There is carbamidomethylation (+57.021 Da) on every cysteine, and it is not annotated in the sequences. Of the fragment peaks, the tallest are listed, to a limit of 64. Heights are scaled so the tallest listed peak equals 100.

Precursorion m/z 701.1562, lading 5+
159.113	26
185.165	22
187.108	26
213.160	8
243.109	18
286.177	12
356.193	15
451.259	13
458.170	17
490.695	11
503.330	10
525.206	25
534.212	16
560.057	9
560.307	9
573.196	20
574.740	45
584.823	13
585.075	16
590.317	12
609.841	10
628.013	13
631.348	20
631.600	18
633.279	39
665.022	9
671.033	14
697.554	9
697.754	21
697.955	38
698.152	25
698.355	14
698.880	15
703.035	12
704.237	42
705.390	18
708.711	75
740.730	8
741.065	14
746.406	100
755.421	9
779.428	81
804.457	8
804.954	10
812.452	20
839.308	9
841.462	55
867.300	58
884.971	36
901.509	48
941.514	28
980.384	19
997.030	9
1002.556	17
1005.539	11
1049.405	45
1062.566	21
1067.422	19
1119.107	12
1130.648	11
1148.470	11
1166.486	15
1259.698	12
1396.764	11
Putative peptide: MPCAEDYLSVVLNQLCVLHEKTPVSDRVTK
P(correct): 0.90
Competing matches: PMCAEDYLSVVLNQLCVLHEKTPVSDRVTK - 0.10
The peaks leave doubt about the order of one residue pair.
Modified residues: only the fixed ones
Theoretical neutral mass: 3500.7466 Da
Error: -0.6 ppm
Intensity explained: 80%
Fragment matches, assuming the first: y4 at 503.330, y6 at 705.390, y7 at 804.457, y8 at 901.509, y8^2 at 451.259, y9 at 1002.556, y10 at 1130.648, y11 at 1259.698, y12 at 1396.764, y12^2 at 698.880, y13^2 at 755.421, y14^2 at 804.954, y15^2 at 884.971, y15^3 at 590.317, y16^2 at 941.514, y16^3 at 628.013, y17^2 at 1005.539, y18^2 at 1062.566, y18^3 at 708.711, y19^2 at 1119.107, y19^3 at 746.406, y20^3 at 779.428, y21^3 at 812.452, y22^3 at 841.462, b6 at 704.237, b7 at 867.300, b8 at 980.384, b9 at 1067.422, b10 at 1166.486, y17-NH3^2 at 997.030, b9-H2O at 1049.405, b10-H2O at 1148.470, a7 at 839.308, precursor-H2O^5 at 697.554, precursor-NH3^5 at 697.754, internal SV-CO at 159.113, internal VL-CO at 185.165, internal SV at 187.108, internal VL at 213.160, internal NQ at 243.109, internal SVV at 286.177, internal LNQ at 356.193, internal PCAE at 458.170, internal PCAED at 573.196, precursor-NH3^5 isotope at 697.955, precursor-NH3^5 2nd isotope at 698.152, precursor-NH3^5 3rd isotope at 698.355

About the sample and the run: Protein cleavage by trypsin. Frag. method: HCD.